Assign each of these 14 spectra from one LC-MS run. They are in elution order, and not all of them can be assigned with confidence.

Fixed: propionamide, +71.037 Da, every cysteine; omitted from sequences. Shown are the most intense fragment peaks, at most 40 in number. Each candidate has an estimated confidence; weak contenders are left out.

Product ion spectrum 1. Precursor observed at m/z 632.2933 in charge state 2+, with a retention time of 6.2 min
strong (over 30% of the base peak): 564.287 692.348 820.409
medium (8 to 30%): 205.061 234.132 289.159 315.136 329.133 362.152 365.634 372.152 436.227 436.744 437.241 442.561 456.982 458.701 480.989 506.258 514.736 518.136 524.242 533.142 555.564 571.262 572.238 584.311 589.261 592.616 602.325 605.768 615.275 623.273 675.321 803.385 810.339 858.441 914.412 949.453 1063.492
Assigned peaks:
289.159  y2
436.227  y3
564.287  y4
692.348  y5
820.409  y6
949.453  y7
1063.492  y8
315.136  b3
572.238  b5
675.321  y5-NH3
803.385  y6-NH3
810.339  b7-H2O
623.273  precursor-H2O++
372.152  internal NQ[Deamidated]Q
Sequences that fit:
#1 EANQ[Deamidated]QQQFNR	90%
#2 EAN[Deamidated]QQQQFNR	5%
The fragments leave the site open.
Formula: C51H78N18O20
Bond coverage: 7 of 9
Stretches of unproven order: E1-A2, N9-R10

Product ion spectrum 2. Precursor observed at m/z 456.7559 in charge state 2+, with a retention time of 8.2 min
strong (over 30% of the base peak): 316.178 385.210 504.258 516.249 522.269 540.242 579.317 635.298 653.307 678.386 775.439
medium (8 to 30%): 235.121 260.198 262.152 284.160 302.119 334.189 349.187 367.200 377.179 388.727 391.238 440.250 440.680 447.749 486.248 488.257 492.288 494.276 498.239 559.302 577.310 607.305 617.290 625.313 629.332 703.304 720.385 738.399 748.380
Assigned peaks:
260.198  y2
391.238  y3
492.288  y4
579.317  y5
678.386  y6
775.439  y7
235.121  b2
334.189  b3
522.269  b5
653.307  b6
316.178  b3-H2O
504.258  b5-H2O
635.298  b6-H2O
748.380  b7-H2O
494.276  a5
625.313  a6
447.749  precursor-H2O++
284.160  internal PVS
385.210  internal PVST
516.249  internal PVSTM
629.332  internal PVSTMI
Sequences that fit:
#1 HPVSTMIK	99%
Formula: C40H69N11O11S
Bond coverage: 6 of 7
Stretches of unproven order: I7-K8

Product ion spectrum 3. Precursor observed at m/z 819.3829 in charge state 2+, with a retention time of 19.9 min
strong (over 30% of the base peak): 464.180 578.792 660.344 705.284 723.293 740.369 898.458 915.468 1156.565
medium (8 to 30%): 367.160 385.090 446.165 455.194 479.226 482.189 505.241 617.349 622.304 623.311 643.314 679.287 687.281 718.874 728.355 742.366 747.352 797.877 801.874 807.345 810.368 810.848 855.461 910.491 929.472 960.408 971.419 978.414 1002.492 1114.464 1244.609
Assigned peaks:
660.344  y6
915.468  y9
1002.492  y10
1156.565  y12
578.792  y12++
622.304  y13++
747.352  y15++
482.189  b5
723.293  b8
978.414  b11
643.314  y6-NH3
464.180  b5-H2O
705.284  b8-H2O
960.408  b11-H2O
1114.464  b13-H2O
810.368  precursor-H2O++
Sequences that fit:
#1 SGYSSPGSPGTPGSR[Deamidated]SR	30%
#2 SGYSSPGSPGTPGSRSR[Deamidated]	5%
#3 something else	65%
The fragments leave the site open.

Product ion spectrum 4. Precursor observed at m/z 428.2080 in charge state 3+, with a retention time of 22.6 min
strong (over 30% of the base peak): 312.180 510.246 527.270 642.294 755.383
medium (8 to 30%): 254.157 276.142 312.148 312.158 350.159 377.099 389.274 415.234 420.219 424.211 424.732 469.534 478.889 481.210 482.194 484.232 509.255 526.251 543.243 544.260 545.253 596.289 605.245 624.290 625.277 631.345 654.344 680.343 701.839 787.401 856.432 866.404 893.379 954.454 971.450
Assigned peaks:
312.180  y2
527.270  y4
642.294  y5
755.383  y6
856.432  y7
312.158  b3
971.450  b9
509.255  y4-H2O
510.246  y4-NH3
624.290  y5-H2O
625.277  y5-NH3
Sequences that fit:
#1 S[Dehydrated]ELDTIDSQHR	45%
#2 SE[Dehydrated]LDTIDSQHR	30%
#3 SELD[Dehydrated]TIDSQHR	10%
The fragments leave the site open.

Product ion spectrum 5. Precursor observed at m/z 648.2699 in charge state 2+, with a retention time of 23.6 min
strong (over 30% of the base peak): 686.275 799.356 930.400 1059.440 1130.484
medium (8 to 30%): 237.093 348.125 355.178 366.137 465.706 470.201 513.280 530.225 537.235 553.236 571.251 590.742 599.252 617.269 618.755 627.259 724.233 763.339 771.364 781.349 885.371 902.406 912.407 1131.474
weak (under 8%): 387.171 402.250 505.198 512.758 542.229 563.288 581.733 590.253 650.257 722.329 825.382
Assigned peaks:
237.093  y2
366.137  y3
470.201  b5
571.251  b6
686.275  b7
799.356  b8
930.400  b9
465.706  b9++
1059.440  b10
530.225  b10++
1130.484  b11
348.125  y3-H2O
553.236  b6-H2O
781.349  b8-H2O
771.364  a8
902.406  a9
Sequences that fit:
#1 ASSHSTDLMEAM[Oxidation]	99%
Formula: C50H82N14O22S2
Bond coverage: 7 of 11
Stretches of unproven order: A1-S5

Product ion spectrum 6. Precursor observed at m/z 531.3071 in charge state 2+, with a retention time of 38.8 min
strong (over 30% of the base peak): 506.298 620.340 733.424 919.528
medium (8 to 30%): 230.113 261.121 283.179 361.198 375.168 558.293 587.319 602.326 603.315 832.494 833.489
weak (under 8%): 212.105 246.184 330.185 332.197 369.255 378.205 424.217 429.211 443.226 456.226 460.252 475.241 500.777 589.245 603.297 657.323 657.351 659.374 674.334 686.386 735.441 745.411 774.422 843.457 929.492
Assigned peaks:
246.184  y2
506.298  y4
620.340  y5
733.424  y6
832.494  y7
919.528  y8
230.113  b3
603.315  y5-NH3
212.105  b3-H2O
261.121  internal PY
375.168  internal NPY
Sequences that fit:
#1 AASVLNPYVK	99%
Formula: C49H80N12O14
Bond coverage: 6 of 9
Stretches of unproven order: P7-Y8, V9-K10

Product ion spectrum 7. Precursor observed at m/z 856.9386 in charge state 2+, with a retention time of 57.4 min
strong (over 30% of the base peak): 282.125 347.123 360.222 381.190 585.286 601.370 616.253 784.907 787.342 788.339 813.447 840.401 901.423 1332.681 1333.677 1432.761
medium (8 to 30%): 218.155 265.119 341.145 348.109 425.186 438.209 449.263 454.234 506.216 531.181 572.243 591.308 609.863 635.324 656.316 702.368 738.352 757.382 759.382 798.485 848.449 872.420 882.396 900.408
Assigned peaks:
360.222  y3
601.370  y5
813.447  y7
1332.681  y12
784.907  y14++
282.125  b3
381.190  b4
438.209  b5
585.286  b6
787.342  b8
900.408  b9
882.396  b9-H2O
341.145  internal PDQ
1333.677  y12 isotope
Sequences that fit:
#1 SGHVGFDSLPDQLVNK	99%
Formula: C75H117N21O25
Bond coverage: 9 of 15
Stretches of unproven order: S1-G2, D7-S8, P10-D11, Q12-L13, V14-K16

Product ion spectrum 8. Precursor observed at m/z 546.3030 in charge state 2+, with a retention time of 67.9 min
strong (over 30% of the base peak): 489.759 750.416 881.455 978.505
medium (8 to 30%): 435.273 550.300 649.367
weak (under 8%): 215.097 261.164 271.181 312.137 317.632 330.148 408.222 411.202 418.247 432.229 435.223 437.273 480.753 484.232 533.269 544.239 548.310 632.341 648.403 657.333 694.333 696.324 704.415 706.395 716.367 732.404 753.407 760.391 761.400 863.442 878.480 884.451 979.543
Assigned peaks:
435.273  y3
550.300  y4
649.367  y5
750.416  y6
881.455  y7
978.505  y8
489.759  y8++
657.333  b6
271.181  y2-NH3
418.247  y3-NH3
533.269  y4-NH3
632.341  y5-NH3
732.404  y6-H2O
863.442  y7-H2O
432.229  y7-H2O++
480.753  y8-H2O++
312.137  internal PMT-H2O
330.148  internal PMT
Sequences that fit:
#1 IPMTVDFIR	99%
Formula: C50H82N12O13S
Bond coverage: 6 of 8
Stretches of unproven order: F7-R9

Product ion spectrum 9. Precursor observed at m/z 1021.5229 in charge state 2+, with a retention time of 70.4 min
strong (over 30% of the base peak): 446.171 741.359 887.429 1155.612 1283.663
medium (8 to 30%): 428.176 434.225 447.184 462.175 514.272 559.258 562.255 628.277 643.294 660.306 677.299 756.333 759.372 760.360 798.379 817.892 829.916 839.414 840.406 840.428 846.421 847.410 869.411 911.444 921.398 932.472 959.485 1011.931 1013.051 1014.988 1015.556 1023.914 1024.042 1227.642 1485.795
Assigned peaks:
562.255  y6
846.421  y9
959.485  y10
1155.612  y12
1283.663  y14
446.171  b4
559.258  b5
660.306  b6
759.372  b7
887.429  b9
741.359  b7-H2O
798.379  b8-H2O
869.411  b9-H2O
Sequences that fit:
#1 MDQAITVGAPVIGLNDSGGAR	90%
Formula: C85H144N26O30S
Bond coverage: 8 of 20
Stretches of unproven order: M1-A4, G8-A9, P10-V11, G13-N15, D16-R21

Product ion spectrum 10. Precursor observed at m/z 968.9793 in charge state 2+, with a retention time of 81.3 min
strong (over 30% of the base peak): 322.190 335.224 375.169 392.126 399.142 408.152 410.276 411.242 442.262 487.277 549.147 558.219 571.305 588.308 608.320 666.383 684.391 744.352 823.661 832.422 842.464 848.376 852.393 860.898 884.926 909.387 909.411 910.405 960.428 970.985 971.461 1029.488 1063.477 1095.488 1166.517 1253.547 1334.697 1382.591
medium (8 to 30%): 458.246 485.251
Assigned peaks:
322.190  y2
608.320  y5
852.393  y7
909.411  y8
1095.488  y9
1166.517  y10
1253.547  y11
1382.591  y12
684.391  b7
842.464  b9
666.383  b7-H2O
Sequences that fit:
#1 LLGTAVESAWGDEQSAFR	90%
Formula: C85H129N23O29
Bond coverage: 8 of 17
Stretches of unproven order: L1-V6, D12-E13, Q14-A16, F17-R18

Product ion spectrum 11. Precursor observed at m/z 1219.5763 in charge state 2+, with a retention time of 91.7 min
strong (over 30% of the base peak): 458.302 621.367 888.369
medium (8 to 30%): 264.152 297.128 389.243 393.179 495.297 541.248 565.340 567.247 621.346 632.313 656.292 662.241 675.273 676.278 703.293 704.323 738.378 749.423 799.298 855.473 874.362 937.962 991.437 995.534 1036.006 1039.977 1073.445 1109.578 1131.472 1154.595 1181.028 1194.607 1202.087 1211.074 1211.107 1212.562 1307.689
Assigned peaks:
458.302  y4
621.367  y5
749.423  y6
1194.607  y11
1307.689  y12
703.293  b6
888.369  b8
1131.472  b10
738.378  y13-H2O++
1039.977  y18-NH3++
1211.074  precursor-NH3++
Sequences that fit:
#1 GGLDWCNAGWLSDGSVQYPITK	90%
Formula: C109H160N28O34S
Bond coverage: 7 of 21
Stretches of unproven order: G1-C6, N7-A8, G9-W10, S12-V16, P19-K22

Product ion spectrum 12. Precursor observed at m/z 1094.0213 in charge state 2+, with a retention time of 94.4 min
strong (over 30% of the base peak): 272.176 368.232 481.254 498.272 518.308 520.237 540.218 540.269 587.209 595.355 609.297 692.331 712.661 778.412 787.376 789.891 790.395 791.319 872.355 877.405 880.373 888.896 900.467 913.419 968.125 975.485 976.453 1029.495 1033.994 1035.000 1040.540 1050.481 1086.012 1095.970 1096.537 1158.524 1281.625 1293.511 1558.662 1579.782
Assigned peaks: none made
Sequences that fit: not identified

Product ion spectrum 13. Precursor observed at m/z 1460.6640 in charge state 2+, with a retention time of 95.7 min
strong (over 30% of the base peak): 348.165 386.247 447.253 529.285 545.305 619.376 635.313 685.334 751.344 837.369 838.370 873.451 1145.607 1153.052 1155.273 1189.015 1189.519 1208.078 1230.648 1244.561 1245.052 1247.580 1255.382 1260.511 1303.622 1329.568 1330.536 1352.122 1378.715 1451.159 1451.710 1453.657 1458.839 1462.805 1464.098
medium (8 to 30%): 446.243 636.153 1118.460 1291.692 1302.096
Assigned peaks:
635.313  y5
837.369  y7
1329.568  y11
1245.052  y21++
1302.096  y22++
545.305  b5
Sequences that fit:
#1 AFVNLPTENELTFN[Deamidated]AEEYSDISEMR	40%
#2 AFVNLPTEN[Deamidated]ELTFNAEEYSDISEMR	15%
#3 something else	45%
The fragments leave the site open.

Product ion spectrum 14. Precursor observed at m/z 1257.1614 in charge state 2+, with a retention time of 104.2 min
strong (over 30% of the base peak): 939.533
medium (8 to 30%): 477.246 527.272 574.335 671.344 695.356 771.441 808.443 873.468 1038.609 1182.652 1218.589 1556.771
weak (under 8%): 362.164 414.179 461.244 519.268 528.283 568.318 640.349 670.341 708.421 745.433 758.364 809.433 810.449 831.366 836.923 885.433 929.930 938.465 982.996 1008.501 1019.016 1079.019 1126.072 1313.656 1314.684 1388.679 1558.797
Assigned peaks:
771.441  y7
939.533  y9
1038.609  y10
1182.652  y12
362.164  b3
461.244  b4
574.335  b5
873.468  b8
1218.589  b11
1388.679  b13
1313.656  b12-H2O
1556.771  b15-H2O
414.179  internal APAC
640.349  internal PACALL
Sequences that fit:
#1 FVDVLGLEEESLGSVPAPACALLL	90%
Formula: C114H185N25O36S
Bond coverage: 10 of 23
Stretches of unproven order: F1-D3, G6-E8, E9-S11, P16-A17, P18-L24

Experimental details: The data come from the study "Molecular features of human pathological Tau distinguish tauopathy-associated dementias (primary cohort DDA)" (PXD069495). Sample origin: Homo sapiens. Recorded for this sample: material: cerebral cortex; clinical group: Alzheimer disease; extract: sarkosyl-insoluble fraction. Proteins were digested with trypsin. What were the spectra measured on? timsTOF Pro.